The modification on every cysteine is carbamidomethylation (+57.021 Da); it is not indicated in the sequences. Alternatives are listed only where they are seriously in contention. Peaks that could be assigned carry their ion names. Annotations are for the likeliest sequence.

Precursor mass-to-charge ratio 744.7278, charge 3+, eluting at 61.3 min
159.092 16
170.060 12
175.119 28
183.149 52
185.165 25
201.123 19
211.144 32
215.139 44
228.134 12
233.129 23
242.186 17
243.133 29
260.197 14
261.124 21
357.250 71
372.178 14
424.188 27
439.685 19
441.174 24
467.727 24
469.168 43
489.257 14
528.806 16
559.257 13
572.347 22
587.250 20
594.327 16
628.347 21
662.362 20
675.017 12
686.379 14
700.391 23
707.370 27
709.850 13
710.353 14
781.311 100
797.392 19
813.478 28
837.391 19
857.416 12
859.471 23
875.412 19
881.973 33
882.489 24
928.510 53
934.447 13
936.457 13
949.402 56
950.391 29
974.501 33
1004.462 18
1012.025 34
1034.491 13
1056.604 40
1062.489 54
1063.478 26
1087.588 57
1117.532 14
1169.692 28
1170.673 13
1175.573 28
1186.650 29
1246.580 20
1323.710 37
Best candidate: unidentified
Measured neutral mass: 2231.162 Da

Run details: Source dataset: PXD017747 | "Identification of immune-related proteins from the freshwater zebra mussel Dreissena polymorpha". Organism(s): Dreissena polymorpha. Proteolysis: trypsin. What were the spectra measured on? Q Exactive HF.